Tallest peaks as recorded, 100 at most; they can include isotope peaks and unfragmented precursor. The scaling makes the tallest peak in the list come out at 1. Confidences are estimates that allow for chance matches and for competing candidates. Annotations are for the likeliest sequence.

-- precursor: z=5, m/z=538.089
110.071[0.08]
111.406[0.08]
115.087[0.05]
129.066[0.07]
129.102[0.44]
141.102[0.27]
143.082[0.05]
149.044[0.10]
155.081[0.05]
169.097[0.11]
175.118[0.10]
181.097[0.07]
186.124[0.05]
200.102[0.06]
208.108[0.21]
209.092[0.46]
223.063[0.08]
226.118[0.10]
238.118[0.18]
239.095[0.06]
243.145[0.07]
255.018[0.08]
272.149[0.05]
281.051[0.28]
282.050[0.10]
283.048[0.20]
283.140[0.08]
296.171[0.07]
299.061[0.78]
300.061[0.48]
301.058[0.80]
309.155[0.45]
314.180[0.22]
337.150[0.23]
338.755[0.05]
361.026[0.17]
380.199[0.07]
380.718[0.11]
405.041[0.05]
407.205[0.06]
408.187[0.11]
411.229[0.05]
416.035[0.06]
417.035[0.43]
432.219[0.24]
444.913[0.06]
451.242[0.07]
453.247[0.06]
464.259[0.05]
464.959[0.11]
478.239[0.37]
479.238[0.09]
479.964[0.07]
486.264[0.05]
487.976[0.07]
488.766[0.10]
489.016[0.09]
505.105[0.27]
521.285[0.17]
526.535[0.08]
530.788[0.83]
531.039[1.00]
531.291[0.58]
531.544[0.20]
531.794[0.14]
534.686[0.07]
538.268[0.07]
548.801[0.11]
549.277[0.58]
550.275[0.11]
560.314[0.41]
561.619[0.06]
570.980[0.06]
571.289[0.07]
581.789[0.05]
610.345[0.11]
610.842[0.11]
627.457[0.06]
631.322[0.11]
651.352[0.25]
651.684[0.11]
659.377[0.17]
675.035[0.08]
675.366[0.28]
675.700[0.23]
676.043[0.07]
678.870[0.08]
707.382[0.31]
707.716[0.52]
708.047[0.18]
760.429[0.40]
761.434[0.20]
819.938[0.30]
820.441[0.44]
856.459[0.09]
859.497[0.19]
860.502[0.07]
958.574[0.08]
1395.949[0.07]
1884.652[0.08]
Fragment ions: 175.118 = y_1 | 432.219 = y_3 | 560.314 = y_4 | 659.377 = y_5 | 760.429 = y_6 | 380.718 = y_6 2+ | 859.497 = y_7 | 958.574 = y_8 | 610.345 = y_11 2+ | 678.870 = y_12 2+ | 819.938 = y_15 2+ | 651.352 = y_19 3+ | 675.035 = y_20 3+ | 707.382 = y_21 3+ | 226.118 = b_2 | 283.140 = b_3 | 272.149 = y_4-NH3 2+ | 208.108 = b_2-H2O | 209.092 = b_2-NH3 | 337.150 = b_4-NH3 | 407.205 = b_5-H2O | 408.187 = b_5-NH3 | 478.239 = b_6-H2O | 549.277 = b_7-H2O | 534.686 = parent-NH3 5+ | 200.102 = int(GAA) | 243.145 = int(GGK) | 314.180 = int(AGGK) | 110.071 = Imm-H | 479.238 = b_6-H2O isotope | 550.275 = b_7-H2O isotope | 610.842 = y_11 2+ isotope | 651.684 = y_19 3+ isotope | 707.716 = y_21 3+ isotope | 708.047 = y_21 3+ 2nd isotope | 761.434 = y_6 isotope | 820.441 = y_15 2+ isotope | 860.502 = y_7 isotope
Possible identities: {"QPGAAAAPAGGKAPGQHGGFVVTVKQER": "firm, 98%"}
Modified residues: none; Elemental formula: C117H188N38O35; Monoisotopic mass: 2685.4099 Da; Explained intensity: 40%; Bonds covered: 15 of 27; Source protein: SWI/SNF-related matrix-associated actin-dependent regulator of chromatin subfamily E member 1-related (HMG20B, Q9P0W2); Protein positions: 7-34; Organism: Homo sapiens; Order taken from the database: Q1-P2, G10-A13, P14-Q16, G18-F20, Q26-E27

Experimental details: Species: Homo sapiens. Cleaved with trypsin. How were the ions fragmented? By HCD.